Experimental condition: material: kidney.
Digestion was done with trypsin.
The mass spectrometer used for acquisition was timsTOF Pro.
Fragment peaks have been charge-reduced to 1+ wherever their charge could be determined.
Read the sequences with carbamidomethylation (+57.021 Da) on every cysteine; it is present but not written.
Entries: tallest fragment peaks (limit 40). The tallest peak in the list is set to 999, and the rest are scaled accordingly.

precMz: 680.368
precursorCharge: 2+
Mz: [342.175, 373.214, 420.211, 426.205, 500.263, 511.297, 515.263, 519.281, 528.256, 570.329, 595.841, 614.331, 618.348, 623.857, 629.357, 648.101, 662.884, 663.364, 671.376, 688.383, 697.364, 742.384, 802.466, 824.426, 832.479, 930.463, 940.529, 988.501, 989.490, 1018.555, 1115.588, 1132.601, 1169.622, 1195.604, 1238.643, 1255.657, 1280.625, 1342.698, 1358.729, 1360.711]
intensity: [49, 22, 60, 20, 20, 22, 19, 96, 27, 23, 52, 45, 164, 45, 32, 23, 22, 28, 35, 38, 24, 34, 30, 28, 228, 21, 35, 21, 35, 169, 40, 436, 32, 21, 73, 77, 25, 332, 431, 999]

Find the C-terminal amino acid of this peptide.
Residue: lysine (K).

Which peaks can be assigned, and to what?
420.21: y(4), 519.28: y(5) +V, 618.35: y(6) +V, 832.48: y(7) +K(+86.04), 1018.56: y(8) +W, 1132.60: y(9) +N, 342.18: b(3) +NLN, 528.26: b(4) +W, 742.38: b(5) +K(+86.04), 940.53: b(7) +VV, 1115.59: y(9)-NH3, 614.33: y(10)-H2O++, 824.43: b(6)-NH3, 1195.60: b(10)-H2O, 500.26: a(4), 515.26: int NWK(+86.04)

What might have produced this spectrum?
1. NLNWK(+86.04)VVDASK	0.90

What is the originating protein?
Thymidylate kinase (Dtymk, P97930), residues 172 to 182.

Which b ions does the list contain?
b3, b4, b5 and b7.

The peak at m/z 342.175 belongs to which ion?
The signal at m/z 342.175 corresponds to b(3), namely the first 3 residues (NLN), charge 1+.

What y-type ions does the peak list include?
y4, y5, y6, y7, y8 and y9.